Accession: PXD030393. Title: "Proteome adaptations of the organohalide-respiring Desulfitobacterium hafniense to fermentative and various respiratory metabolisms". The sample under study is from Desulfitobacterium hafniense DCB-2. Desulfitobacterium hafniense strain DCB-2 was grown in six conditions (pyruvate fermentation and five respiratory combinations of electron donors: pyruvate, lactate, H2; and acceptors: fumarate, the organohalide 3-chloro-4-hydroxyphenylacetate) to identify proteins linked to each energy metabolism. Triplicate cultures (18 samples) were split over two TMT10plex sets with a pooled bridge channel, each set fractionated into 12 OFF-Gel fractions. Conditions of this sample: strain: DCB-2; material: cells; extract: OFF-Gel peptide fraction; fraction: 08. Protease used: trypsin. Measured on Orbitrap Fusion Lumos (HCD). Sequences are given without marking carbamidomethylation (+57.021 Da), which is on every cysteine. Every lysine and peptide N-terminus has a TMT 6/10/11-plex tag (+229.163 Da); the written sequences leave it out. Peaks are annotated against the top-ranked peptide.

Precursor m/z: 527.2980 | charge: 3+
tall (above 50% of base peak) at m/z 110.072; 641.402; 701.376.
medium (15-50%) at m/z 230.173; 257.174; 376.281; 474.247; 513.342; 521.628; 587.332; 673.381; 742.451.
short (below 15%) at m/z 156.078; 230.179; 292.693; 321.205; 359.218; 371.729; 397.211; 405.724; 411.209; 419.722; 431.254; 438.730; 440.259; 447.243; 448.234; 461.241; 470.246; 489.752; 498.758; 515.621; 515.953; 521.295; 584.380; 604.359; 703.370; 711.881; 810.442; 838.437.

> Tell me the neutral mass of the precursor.
1578.872 Da, from (m/z − 1.00728) × 3.

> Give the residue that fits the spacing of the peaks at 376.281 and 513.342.
That is a gap of 137.061, so it matches histidine (H) (residue mass 137.059).

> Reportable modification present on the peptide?
No, none to report.

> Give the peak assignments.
[(701.38, "b_4"), (110.07, "imm. H"), (641.40, "y_4"), (474.25, "b_2"), (376.28, "y_1"), (513.34, "y_2"), (521.63, "precursor-17^3"), (257.17, "y_2^2"), (587.33, "b_3"), (230.17, "intact tag"), (742.45, "y_5"), (673.38, "a_4"), (584.38, "y_3"), (419.72, "b_5^2"), (371.73, "y_5^2"), (521.30, "precursor-18^3"), (489.75, "b_7-18^2"), (321.21, "y_4^2"), (461.24, "b_6-18^2"), (431.25, "y_6-18^2"), (838.44, "b_5"), (810.44, "a_5"), (498.76, "b_7^2"), (359.22, "b_1"), (411.21, "b_5-17^2"), (470.25, "b_6^2"), (440.26, "y_6^2"), (292.69, "y_3^2")]

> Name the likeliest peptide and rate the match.
EDLNHTGAHK 0.99